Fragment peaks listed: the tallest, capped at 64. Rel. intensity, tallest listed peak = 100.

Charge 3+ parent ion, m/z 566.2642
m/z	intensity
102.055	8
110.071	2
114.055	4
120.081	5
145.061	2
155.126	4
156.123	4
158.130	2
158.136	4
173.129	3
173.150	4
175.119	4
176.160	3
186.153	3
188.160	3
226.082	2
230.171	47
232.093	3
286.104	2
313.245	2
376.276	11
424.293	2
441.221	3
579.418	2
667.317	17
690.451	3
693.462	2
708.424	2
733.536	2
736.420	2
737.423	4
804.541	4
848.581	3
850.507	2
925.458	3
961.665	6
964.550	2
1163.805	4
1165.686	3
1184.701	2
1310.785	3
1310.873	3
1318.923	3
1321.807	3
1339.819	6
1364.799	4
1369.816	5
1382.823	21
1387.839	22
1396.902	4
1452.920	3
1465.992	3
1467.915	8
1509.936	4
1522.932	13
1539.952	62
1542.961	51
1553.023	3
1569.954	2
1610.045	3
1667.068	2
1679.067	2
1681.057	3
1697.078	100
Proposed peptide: [Acetyl]-AENSESLGTVPEHER
Probability correct: 0.90
Could also be: none in contention
Modified residues: acetylation on the N-terminus | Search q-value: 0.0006 | Protein's organism: Homo sapiens | Neutral mass: 1695.771 Da | Order not fixed by the main ion series: E2-V10, P11-E12, H13-E14
Peak labels:
mz,ion
102.055,imm E
110.071,imm H
114.055,b1+
175.119,y1+
441.221,y3+
667.317,y5+

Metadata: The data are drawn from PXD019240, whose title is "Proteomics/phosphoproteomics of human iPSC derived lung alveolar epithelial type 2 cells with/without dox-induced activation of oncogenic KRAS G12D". Origin (species): Homo sapiens. Proteins were proteolysed with trypsin. Recorded on Q Exactive HF-X. Processing: isotope clusters collapsed and converted to charge 1; other peaks left as measured.